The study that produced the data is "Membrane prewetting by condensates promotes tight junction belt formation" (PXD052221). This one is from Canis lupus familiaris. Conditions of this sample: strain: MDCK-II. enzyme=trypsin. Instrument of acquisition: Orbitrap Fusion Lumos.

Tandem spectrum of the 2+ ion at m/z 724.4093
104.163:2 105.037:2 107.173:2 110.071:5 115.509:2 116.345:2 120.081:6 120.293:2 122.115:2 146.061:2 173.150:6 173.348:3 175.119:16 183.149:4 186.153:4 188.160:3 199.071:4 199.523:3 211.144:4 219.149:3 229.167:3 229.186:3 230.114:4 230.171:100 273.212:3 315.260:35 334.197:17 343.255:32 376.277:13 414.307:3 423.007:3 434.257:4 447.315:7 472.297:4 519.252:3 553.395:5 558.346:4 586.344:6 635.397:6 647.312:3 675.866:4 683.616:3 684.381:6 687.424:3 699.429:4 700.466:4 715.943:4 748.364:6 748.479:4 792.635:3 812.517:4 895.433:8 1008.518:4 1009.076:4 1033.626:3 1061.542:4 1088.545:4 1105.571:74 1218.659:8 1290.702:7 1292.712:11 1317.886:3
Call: (tmt)-LPLFTQSQER
Estimated probability: 99%
Chemical formula: C62[13C]4H107N16[15N]O19
Theoretical neutral mass: 1446.8034 Da
Precursor error: +0.5 ppm
Share of listed intensity explained: 59%
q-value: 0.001
Residues the ladder does not order: S7-E9
Explained peaks:
104.163 2 n/a
105.037 2 n/a
107.173 2 n/a
110.071 5 n/a
115.509 2 n/a
116.345 2 n/a
120.081 6 immonium F
120.293 2 n/a
122.115 2 n/a
146.061 2 n/a
173.150 6 n/a
173.348 3 n/a
175.119 16 y1
183.149 4 n/a
186.153 4 n/a
188.160 3 n/a
199.071 4 n/a
199.523 3 n/a
211.144 4 n/a
219.149 3 n/a
229.167 3 n/a
229.186 3 n/a
230.114 4 n/a
230.171 100 intact tag
273.212 3 n/a
315.260 35 a1
334.197 17 n/a
343.255 32 b1
376.277 13 n/a
414.307 3 n/a
423.007 3 n/a
434.257 4 n/a
447.315 7 n/a
472.297 4 n/a
519.252 3 y4
553.395 5 b3
558.346 4 n/a
586.344 6 n/a
635.397 6 n/a
647.312 3 y5
675.866 4 n/a
683.616 3 n/a
684.381 6 n/a
687.424 3 n/a
699.429 4 n/a
700.466 4 b4
715.943 4 n/a
748.364 6 y6
748.479 4 n/a
792.635 3 n/a
812.517 4 n/a
895.433 8 y7
1008.518 4 y8
1009.076 4 n/a
1033.626 3 n/a
1061.542 4 n/a
1088.545 4 y9-NH3
1105.571 74 y9
1218.659 8 n/a
1290.702 7 n/a
1292.712 11 n/a
1317.886 3 n/a